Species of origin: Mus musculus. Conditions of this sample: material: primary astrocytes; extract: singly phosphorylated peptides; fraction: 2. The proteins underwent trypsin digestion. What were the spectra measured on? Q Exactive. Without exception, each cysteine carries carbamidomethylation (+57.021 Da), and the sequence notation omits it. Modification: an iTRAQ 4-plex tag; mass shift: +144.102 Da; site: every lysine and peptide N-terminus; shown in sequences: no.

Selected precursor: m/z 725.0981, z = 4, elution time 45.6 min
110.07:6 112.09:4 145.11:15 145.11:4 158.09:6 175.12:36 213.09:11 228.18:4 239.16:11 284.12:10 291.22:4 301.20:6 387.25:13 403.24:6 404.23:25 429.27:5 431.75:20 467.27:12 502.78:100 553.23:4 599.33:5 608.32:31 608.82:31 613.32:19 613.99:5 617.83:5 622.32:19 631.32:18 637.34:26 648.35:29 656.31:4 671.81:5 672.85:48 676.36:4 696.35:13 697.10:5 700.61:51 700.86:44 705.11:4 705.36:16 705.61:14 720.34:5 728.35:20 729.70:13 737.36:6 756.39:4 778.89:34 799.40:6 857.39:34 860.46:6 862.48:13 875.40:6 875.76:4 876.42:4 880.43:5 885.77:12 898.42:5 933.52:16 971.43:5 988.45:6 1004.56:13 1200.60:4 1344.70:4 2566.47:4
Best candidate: QRS[+79.9663]DEDNKPDAGPDAAGKESAAR
Confidence in the match: high
Modified residues: phosphorylation on S3 | Formula: C106[13C]9H190N36[15N]3O46P | Bond coverage: 13 of 22 | Source protein: A-kinase anchor protein 12 (Akap12, Q9WTQ5) | Position in protein: 1467-1489 | Protein's organism: Mus musculus | Neutral mass: 2896.363 Da | Order taken from the database: Q1-R2, S3-D4, E5-D6, N7-K8, P9-D10, P13-D14, K18-E19, S20-A22
Explained peaks: 112.09 -> imm. R-NH3; 145.11 -> cleaved tag; 158.09 -> y1-NH3; 175.12 -> y1; 213.09 -> int(PD); 284.12 -> int(PDA); 387.25 -> int(NK); 403.24 -> y6++; 404.23 -> y4; 429.27 -> b2; 431.75 -> y7++; 467.27 -> y8++; 502.78 -> y9++; 553.23 -> int(PDAGPD); 599.33 -> int(DNKP); 608.82 -> y11++; 613.32 -> b4-H3PO4; 622.32 -> b8-H3PO4++; 637.34 -> y12++; 648.35 -> y17+++; 672.85 -> y13++; 700.61 -> precursor-H3PO4++++; 700.86 -> precursor-H3PO4++++ 13C; 728.35 -> b10-H3PO4++; 729.70 -> y19+++; 778.89 -> y15++; 857.39 -> b6-H3PO4; 862.48 -> y7; 898.42 -> b14-H3PO4++; 933.52 -> y8; 971.43 -> b7-H3PO4; 1004.56 -> y9; 1344.70 -> y13